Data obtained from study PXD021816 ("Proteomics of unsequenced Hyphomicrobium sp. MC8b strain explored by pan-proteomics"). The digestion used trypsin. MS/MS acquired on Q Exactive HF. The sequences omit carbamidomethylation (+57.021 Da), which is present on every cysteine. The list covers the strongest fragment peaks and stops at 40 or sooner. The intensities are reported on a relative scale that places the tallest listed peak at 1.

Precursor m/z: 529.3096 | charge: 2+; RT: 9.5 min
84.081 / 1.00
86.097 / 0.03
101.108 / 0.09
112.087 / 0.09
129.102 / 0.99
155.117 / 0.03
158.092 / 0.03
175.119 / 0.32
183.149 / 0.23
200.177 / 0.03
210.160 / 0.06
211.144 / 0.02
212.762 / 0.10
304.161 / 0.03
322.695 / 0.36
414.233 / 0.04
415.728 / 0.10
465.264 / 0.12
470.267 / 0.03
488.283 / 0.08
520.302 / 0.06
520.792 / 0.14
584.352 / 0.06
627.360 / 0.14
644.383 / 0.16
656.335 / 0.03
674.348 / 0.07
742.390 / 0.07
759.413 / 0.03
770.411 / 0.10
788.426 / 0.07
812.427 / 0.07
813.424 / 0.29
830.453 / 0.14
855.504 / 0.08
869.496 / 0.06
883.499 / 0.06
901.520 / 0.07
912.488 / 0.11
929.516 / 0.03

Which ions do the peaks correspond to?
y1 +R	175.12
y2 +E	304.16
y5 +AIR	644.38
y5 2+	322.70
y6 +D	759.41
y7 +A	830.45
y7 2+	415.73
y8 +V	929.52
y8 2+	465.26
b4	414.23
b8	883.50
y1-NH3	158.09
y5-NH3	627.36
y6-NH3	742.39
y7-NH3	813.42
y8-NH3	912.49
b2-H2O	210.16
b2-NH3	211.14
a1	101.11
a2	200.18
a8	855.50
precursor-H2O 2+	520.30
precursor-NH3 2+	520.79
imm K-NH3	84.08
imm L/I	86.10
imm R-NH3	112.09

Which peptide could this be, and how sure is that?
KVADAIRER [0.99]

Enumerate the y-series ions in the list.
y1, y2, y5, y6, y7 and y8.